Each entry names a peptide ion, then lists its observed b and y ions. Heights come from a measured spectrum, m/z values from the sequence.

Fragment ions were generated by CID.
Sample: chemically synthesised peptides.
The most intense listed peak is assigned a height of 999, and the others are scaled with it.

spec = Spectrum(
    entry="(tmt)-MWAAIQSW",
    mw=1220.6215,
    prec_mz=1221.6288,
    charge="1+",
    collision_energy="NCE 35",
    peakList=[(361.211, 110, "b1+"), (547.290, 330, "b2+"), (618.327, 549, "b3+"), (689.364, 999, "b4+"), (802.448, 759, "b5+"), (861.425, 30, "y7+"), (930.507, 559, "b6+"), (1017.539, 280, "b7+")]
)

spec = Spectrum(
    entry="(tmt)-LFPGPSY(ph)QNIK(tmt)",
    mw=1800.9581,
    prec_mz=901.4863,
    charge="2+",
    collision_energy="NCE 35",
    peakList=[(343.254, 300, "b1+"), (376.276, 130, "y1+"), (489.360, 110, "y2+"), (490.323, 609, "b2+"), (579.792, 20, "y7++"), (587.375, 20, "b3+"), (603.403, 30, "y3+"), (608.302, 20, "y8++"), (644.397, 100, "b4+"), (656.829, 160, "y9++"), (730.363, 190, "y10++"), (731.461, 40, "y4+"), (974.491, 40, "y5+"), (1061.523, 20, "y6+"), (1071.511, 10, "b7+"), (1158.576, 150, "y7+"), (1199.570, 20, "b8+"), (1215.597, 210, "y8+"), (1312.650, 999, "y9+"), (1313.613, 130, "b9+"), (1426.697, 130, "b10+"), (1459.718, 130, "y10+")]
)

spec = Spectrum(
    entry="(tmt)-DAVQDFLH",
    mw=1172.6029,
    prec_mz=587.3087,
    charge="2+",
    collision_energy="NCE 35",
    peakList=[(269.161, 90, "y2+"), (345.197, 60, "b1+"), (416.229, 200, "y3+"), (515.303, 120, "b3+"), (531.256, 60, "y4+"), (643.361, 90, "b4+"), (659.315, 10, "y5+"), (758.383, 579, "y6+"), (829.420, 30, "y7+"), (905.457, 420, "b6+"), (1018.541, 999, "b7+")]
)

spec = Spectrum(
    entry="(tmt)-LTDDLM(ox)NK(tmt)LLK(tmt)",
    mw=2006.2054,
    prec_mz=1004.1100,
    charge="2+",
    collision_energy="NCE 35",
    peakList=[(343.254, 125, "b1+"), (376.276, 500, "y1+"), (489.360, 250, "y2+"), (559.329, 874, "b3+"), (602.444, 125, "y3+"), (667.436, 500, "y7++"), (674.356, 999, "b4+"), (724.949, 624, "y8++"), (759.934, 125, "b9++"), (787.440, 125, "b5+"), (816.476, 250, "b10++"), (832.987, 125, "y10++"), (959.702, 250, "y4+"), (1073.745, 250, "y5+"), (1333.864, 500, "y7+"), (1448.891, 500, "y8+"), (1631.944, 375, "b10+")]
)

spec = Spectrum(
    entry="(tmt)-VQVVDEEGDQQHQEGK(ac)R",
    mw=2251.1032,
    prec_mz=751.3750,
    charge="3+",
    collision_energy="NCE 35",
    peakList=[(266.148, 30, "y4++"), (329.239, 150, "b1+"), (330.177, 40, "y5++"), (345.224, 100, "y2+"), (398.707, 240, "y6++"), (402.246, 470, "y3+"), (457.297, 240, "b2+"), (462.736, 20, "y7++"), (526.765, 210, "y8++"), (531.289, 659, "y4+"), (556.366, 350, "b3+"), (584.279, 170, "y9++"), (612.789, 529, "y10++"), (655.434, 519, "b4+"), (659.347, 789, "y5+"), (677.311, 460, "y11++"), (741.832, 480, "y12++"), (770.461, 929, "b5+"), (796.406, 999, "y6+"), (797.389, 599, "b12++"), (799.346, 200, "y13++"), (848.880, 110, "y14++"), (861.418, 519, "b13++"), (898.414, 140, "y15++"), (899.504, 480, "b6+"), (924.465, 270, "y7+"), (925.940, 470, "b14++"), (954.450, 230, "b15++"), (962.443, 260, "y16++"), (1028.546, 519, "b7+"), (1039.503, 480, "b16++"), (1052.523, 110, "y8+"), (1085.568, 170, "b8+"), (1167.550, 50, "y9+"), (1200.595, 789, "b9+"), (1224.572, 90, "y10+"), (1328.653, 120, "b10+"), (1353.614, 20, "y11+"), (1456.712, 240, "b11+"), (1482.657, 10, "y12+")]
)

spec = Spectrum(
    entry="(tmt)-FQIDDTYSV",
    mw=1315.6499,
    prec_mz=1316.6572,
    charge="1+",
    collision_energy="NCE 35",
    peakList=[(377.239, 30, "b1+"), (505.297, 170, "b2+"), (618.381, 120, "b3+"), (733.408, 519, "b4+"), (848.435, 999, "b5+"), (949.483, 330, "b6+"), (1112.546, 480, "b7+"), (1199.578, 280, "b8+")]
)

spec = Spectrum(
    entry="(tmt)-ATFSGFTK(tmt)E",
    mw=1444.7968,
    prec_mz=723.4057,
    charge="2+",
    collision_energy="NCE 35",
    peakList=[(301.207, 260, "b1+"), (402.255, 260, "b2+"), (505.318, 210, "y2+"), (522.782, 40, "y7++"), (549.323, 250, "b3+"), (573.306, 20, "y8++"), (606.366, 310, "y3+"), (636.355, 400, "b4+"), (649.879, 999, "b8++"), (693.377, 200, "b5+"), (753.434, 120, "y4+"), (810.456, 390, "y5+"), (840.445, 170, "b6+"), (897.488, 599, "y6+"), (941.493, 140, "b7+"), (1044.556, 380, "y7+"), (1145.604, 480, "y8+")]
)

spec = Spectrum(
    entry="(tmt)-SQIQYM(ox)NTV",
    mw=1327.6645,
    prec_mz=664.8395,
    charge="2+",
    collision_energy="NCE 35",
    peakList=[(333.177, 55, "y3+"), (445.261, 111, "b2+"), (480.212, 166, "y4+"), (558.345, 388, "b3+"), (643.276, 999, "y5+"), (686.403, 555, "b4+"), (771.334, 277, "y6+"), (849.467, 333, "b5+"), (884.418, 55, "y7+"), (996.502, 333, "b6+"), (1110.545, 166, "b7+")]
)